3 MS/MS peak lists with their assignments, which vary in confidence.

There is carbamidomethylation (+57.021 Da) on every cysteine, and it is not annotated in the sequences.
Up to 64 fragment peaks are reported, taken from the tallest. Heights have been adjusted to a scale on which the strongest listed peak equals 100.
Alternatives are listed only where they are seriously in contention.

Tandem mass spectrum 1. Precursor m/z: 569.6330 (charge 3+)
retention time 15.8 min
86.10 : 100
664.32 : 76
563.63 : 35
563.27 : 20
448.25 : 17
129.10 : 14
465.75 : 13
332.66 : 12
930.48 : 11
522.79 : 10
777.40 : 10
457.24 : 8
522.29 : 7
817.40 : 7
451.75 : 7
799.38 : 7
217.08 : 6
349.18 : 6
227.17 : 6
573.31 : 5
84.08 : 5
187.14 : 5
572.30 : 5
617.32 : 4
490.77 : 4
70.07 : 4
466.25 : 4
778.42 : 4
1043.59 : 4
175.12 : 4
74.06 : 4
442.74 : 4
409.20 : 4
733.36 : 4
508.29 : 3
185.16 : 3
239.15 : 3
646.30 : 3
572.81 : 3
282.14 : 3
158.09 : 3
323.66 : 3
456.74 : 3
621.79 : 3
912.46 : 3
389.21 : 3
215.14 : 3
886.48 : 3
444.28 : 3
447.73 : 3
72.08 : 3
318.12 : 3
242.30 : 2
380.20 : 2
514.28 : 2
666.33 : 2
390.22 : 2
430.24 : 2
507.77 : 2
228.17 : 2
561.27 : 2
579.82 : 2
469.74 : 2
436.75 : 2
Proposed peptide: LKQSDSGTLITDVSSR (0.99)
Matched intensity: 78%
Cleavages seen: 9 of 15
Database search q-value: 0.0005
Annotation: 72.08 (immonium V), 74.06 (immonium T), 84.08 (immonium K-NH3), 86.10 (immonium L/I), 158.09 (y1-NH3+), 175.12 (y1+), 187.14 (int(TL-CO)), 215.14 (int(TL)), 227.17 (int(LI)), 282.14 (y5++), 323.66 (y6-H2O++), 332.66 (y6++), 349.18 (y3+), 380.20 (y7-H2O++), 389.21 (y7++), 409.20 (b8++), 430.24 (y4-H2O+), 436.75 (y8-H2O++), 448.25 (y4+), 456.74 (b9-H2O++), 457.24 (b9-NH3++), 465.75 (b9++), 522.29 (b10++), 563.27 (y5+), 563.63 (p-H2O+++), 572.30 (b5+), 572.81 (b11++), 646.30 (y6-H2O+), 664.32 (y6+), 733.36 (y14++), 777.40 (y7+), 799.38 (b8-H2O+), 817.40 (b8+), 912.46 (b9-H2O+), 930.48 (b9+)

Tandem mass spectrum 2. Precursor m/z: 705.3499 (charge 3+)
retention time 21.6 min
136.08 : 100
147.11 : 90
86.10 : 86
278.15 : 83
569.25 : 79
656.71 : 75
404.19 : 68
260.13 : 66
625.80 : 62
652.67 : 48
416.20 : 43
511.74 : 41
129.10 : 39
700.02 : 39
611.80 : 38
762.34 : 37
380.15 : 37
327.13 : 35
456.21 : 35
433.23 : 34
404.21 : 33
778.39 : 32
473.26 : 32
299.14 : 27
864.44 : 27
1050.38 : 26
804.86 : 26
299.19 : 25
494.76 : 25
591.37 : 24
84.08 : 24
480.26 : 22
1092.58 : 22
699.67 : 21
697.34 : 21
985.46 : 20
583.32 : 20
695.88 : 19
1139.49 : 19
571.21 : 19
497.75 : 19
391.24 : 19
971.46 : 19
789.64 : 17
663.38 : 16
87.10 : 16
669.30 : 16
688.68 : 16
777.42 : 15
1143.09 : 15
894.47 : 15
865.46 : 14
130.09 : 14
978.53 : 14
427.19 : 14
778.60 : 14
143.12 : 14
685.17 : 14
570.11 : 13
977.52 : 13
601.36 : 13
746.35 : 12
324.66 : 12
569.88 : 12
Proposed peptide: YYKEHMGLDISDATVIMK (0.99)
Matched intensity: 46%
Cleavages seen: 9 of 17
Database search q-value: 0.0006
Annotation: 84.08 (immonium K-NH3), 86.10 (immonium L/I), 129.10 (y1-H2O+), 130.09 (y1-NH3+), 136.08 (immonium Y), 147.11 (y1+), 278.15 (y2+), 299.14 (a2+), 327.13 (b2+), 391.24 (y3+), 480.26 (y9-H2O++), 511.74 (b8++), 569.25 (b9++), 625.80 (b10++), 669.30 (b11++), 699.67 (p-NH3+++), 762.34 (b13++), 777.42 (y7+), 864.44 (y8+), 894.47 (y16++), 977.52 (y9+), 978.53 (y9+ 13C), 1092.58 (y10+)

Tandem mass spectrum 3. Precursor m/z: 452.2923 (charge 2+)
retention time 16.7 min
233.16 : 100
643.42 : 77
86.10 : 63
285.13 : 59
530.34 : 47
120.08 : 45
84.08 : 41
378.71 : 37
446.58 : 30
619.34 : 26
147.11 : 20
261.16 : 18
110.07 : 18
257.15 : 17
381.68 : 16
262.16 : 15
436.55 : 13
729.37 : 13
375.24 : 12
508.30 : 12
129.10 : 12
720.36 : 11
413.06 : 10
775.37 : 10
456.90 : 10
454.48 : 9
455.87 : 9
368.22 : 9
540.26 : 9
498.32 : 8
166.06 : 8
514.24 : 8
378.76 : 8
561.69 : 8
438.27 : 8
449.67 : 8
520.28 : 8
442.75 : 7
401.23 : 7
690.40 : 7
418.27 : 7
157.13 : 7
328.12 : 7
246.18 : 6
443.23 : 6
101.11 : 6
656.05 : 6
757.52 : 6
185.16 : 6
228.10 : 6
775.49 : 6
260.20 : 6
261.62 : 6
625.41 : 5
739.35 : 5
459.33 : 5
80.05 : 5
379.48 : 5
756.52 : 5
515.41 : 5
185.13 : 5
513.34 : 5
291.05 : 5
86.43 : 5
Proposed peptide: no reliable match

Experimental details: The peptides come from proteins digested with trypsin. Fragmentation: CID.